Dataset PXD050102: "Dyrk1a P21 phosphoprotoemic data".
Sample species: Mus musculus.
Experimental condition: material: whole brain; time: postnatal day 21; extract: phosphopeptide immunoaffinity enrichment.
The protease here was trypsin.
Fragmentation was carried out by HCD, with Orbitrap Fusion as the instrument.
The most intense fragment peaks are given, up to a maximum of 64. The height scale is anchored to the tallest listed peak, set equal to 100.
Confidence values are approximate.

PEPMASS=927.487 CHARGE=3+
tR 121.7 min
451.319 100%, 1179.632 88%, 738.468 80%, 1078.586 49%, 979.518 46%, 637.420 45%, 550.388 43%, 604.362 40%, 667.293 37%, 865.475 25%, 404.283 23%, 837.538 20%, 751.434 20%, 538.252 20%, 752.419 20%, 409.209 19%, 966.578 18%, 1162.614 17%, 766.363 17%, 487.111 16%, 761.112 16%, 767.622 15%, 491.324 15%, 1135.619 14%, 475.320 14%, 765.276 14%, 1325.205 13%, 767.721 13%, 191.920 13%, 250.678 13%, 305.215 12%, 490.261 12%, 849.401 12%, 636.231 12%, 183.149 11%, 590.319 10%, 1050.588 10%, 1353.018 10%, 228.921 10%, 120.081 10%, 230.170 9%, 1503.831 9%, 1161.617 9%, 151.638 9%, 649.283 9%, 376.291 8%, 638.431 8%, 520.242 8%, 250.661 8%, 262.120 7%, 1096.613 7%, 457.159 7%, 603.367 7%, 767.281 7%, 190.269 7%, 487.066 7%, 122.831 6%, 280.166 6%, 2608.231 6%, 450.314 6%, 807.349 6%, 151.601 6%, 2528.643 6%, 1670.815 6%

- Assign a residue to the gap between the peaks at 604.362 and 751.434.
  The two peaks differ by 147.072; this matches phenylalanine (F), residue mass 147.068.

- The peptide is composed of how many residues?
  Residues: 19.

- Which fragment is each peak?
  y1: 451.32
b8: 1179.63
y4: 738.47
b7: 1078.59
b6: 979.52
y3: 637.42
y2: 550.39
b3: 604.36
b5: 865.48
b1: 404.28
y5: 837.54
b4: 751.43
y11-H3PO4^2: 752.42
y6: 966.58
b8-NH3: 1162.61
b2: 475.32
internal-PLS[+79.9663]EEE: 765.28
tag ion: 305.22
internal-PLS[+79.9663]EE: 636.23
a7: 1050.59
immonium F: 120.08
y11-H3PO4: 1503.83
b8-H2O: 1161.62
a1: 376.29
internal-FN: 262.12

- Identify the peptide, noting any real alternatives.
  [+304.2071]-VAEFNNVTPLS[+79.9663]EEEVTSVK[+304.2071] [near certain]

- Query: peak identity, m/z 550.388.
  The peak at m/z 550.388 comes from y2, that is, the last 2 residues (VK), charge 1+.

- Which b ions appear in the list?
  b1, b2, b3, b4, b5, b6, b7 and b8.

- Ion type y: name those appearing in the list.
  y1, y2, y3, y4, y5 and y6.

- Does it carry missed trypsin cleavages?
  Missed cleavages: none.